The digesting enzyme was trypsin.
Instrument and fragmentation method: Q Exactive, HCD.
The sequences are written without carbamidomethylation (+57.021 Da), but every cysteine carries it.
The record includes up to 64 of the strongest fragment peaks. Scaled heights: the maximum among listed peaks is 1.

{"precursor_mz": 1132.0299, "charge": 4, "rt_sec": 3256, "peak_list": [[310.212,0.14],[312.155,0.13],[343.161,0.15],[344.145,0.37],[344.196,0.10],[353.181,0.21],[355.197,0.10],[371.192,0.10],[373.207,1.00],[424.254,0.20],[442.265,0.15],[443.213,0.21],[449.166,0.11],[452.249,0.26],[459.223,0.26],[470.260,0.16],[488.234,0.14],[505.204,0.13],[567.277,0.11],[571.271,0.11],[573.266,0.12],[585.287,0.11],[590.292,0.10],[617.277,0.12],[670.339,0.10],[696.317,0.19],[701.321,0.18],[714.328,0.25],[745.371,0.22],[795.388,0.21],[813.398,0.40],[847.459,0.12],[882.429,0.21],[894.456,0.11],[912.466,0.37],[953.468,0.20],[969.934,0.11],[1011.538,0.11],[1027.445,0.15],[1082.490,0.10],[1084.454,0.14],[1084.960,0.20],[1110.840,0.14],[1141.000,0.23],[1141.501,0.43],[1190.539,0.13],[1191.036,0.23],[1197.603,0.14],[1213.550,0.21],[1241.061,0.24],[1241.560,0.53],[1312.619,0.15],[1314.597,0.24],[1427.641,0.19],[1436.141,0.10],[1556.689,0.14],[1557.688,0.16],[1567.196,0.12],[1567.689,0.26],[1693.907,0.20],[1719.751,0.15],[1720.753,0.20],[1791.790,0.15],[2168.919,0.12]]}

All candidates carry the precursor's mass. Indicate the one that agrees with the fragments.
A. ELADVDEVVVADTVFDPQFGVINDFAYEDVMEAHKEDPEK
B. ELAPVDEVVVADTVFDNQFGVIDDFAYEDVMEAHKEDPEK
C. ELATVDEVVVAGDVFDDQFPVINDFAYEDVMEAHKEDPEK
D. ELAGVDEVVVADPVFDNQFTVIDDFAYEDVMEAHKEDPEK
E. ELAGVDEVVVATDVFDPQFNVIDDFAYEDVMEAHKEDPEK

ELAGVDEVVVADPVFDNQFTVIDDFAYEDVMEAHKEDPEK, candidate D.

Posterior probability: 99%
Assignments:
int. DPV: 312.16
int. AGVD: 343.16
int. VDE: 344.15
int. PVF: 344.20
b4-H2O: 353.18
y3-H2O: 355.20
b4: 371.19
y3: 373.21
a5: 442.27
int. VDEV: 443.21
int. DDFA: 449.17
b5-H2O: 452.25
int. DPVF: 459.22
b5: 470.26
y4: 488.23
int. FDNQ: 505.20
b6-H2O: 567.28
int. PVFDN: 573.27
b6: 585.29
y5: 617.28
b7-H2O: 696.32
int. PVFDNQ: 701.32
b7: 714.33
y6: 745.37
b8-H2O: 795.39
b8: 813.40
y7: 882.43
b9-H2O: 894.46
b9: 912.47
y8: 953.47
b10: 1011.54
y18^2+: 1084.45
y18^2+ M+1: 1084.96
y19^2+: 1141.00
y19^2+ M+1: 1141.50
y20^2+: 1190.54
y20^2+ M+1: 1191.04
b12: 1197.60
y10: 1213.55
y21^2+: 1241.06
y21^2+ M+1: 1241.56
y11: 1312.62
y22^2+: 1314.60
y12: 1427.64
y13: 1556.69
y26-H2O^2+: 1557.69
y14: 1719.75
y14 M+1: 1720.75